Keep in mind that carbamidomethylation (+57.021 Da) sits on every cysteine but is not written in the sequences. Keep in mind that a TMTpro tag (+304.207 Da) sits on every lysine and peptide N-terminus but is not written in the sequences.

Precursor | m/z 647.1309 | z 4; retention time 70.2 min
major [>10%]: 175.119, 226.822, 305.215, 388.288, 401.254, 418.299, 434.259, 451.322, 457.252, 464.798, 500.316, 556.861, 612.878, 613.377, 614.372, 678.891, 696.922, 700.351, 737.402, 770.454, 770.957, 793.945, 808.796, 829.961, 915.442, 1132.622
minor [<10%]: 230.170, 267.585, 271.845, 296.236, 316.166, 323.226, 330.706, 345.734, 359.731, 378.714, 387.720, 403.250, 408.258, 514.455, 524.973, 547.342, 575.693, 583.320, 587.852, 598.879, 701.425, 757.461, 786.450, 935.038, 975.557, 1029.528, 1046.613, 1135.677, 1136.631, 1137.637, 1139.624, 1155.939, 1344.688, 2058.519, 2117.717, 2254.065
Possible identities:
1. RGSLPIALDEVITDGHKR - 99%
Modified residues: only the fixed ones
Chemical formula: C101[13C]14H195N29[15N]4O33
Error: -0.0 ppm
Share of listed intensity explained: 27%
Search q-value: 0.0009
Measured neutral mass: 2584.494 Da
Residues whose order the peaks leave open: R1-L4, V11-D14, G15-K17
Peak labels:
y1: 175.119
intact tag: 305.215
b4^2+: 359.731
y4^2+: 401.254
b5^2+: 408.258
b6^2+: 464.798
b7^2+: 500.316
b8^2+: 556.861
b9^2+: 614.372
b10^2+: 678.891
b4-NH3: 701.425
y10^2+: 737.402
y11^2+: 793.945

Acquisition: The protein sample was treated with trypsin for digestion. The data come from Orbitrap Fusion Lumos.